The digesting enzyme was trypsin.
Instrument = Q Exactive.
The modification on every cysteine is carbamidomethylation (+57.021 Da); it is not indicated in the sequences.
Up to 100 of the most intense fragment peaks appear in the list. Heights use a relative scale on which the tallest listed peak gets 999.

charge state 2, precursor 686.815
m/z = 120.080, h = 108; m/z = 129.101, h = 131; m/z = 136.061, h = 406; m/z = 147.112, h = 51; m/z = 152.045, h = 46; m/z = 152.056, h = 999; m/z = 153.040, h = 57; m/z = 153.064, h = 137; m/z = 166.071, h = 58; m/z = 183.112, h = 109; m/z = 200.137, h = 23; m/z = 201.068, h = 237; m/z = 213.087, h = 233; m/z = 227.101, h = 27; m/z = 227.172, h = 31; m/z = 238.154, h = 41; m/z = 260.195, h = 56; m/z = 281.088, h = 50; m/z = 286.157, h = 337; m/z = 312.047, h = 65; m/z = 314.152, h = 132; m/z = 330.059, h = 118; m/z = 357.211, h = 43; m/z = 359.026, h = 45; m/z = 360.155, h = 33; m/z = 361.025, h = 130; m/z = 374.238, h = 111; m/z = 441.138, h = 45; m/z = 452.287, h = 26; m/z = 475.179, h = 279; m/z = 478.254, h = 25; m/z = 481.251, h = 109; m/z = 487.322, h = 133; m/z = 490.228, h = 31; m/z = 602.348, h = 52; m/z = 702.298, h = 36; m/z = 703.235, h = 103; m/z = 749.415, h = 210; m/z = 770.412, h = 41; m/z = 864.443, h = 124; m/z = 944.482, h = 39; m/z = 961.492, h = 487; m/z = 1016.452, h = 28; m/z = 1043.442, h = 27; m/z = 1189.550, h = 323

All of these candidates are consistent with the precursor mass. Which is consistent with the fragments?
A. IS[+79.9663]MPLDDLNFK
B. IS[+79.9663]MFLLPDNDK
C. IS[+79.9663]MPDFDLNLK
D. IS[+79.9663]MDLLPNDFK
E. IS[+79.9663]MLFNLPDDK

C. b and y ions matched: 5 for A, 4 for B, 10 for C, 4 for D and 4 for E.

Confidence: 0.99
Annotation: y1 +K at 147.11 | y2 +L at 260.20 | y3 +N at 374.24 | y4 +L at 487.32 | y5 +D at 602.35 | y6 +F at 749.42 | y7 +D at 864.44 | y8 +P at 961.49 | y8 2+ at 481.25 | b2 +IS[+79.9663] at 281.09 | y1-H2O at 129.10 | y3-NH3 at 357.21 | b2-H3PO4 at 183.11 | b3-H3PO4 at 314.15 | int. PDF at 360.16 | int. PDFD at 475.18 | int. FDLN at 490.23 | immonium F at 120.08